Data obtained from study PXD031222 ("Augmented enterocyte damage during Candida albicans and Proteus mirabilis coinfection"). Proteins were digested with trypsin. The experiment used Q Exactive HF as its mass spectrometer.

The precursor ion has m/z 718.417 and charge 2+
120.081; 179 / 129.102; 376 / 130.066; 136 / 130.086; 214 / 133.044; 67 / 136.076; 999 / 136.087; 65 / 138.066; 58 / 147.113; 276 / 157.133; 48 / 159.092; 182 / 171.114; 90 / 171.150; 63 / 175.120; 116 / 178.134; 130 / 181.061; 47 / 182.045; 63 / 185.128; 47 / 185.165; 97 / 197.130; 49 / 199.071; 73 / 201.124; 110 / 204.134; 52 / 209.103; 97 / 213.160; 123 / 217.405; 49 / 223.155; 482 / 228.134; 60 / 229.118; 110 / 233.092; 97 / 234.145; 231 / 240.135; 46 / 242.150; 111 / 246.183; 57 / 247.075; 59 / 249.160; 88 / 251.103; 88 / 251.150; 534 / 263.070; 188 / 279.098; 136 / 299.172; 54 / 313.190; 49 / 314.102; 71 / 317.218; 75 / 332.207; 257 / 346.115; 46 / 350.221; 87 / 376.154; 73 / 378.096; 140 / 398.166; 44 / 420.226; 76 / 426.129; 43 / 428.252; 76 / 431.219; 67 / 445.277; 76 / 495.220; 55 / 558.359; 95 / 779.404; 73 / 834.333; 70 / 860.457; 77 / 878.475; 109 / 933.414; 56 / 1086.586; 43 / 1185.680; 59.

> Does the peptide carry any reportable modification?
Negative.

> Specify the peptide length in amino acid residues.
It has 13 residues.

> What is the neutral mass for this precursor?
Take the m/z, subtract 1.00728, multiply what remains by 2, and you get 1434.819 Da.

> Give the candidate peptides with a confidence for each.
HLVLNDSVIQAVK - 0.99

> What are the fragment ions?
147.11: y1+; 246.18: y2+; 317.22: y3+; 445.28: y4+; 558.36: y5+; 1185.68: y11+; 251.15: b2+; 350.22: b3+; 779.40: b7+; 878.48: b8+; 129.10: y1-H2O+; 130.09: y1-NH3+; 428.25: y4-NH3+; 332.21: b3-H2O+; 860.46: b8-H2O+; 223.16: a2+; 299.17: internal QAV; 313.19: internal IQA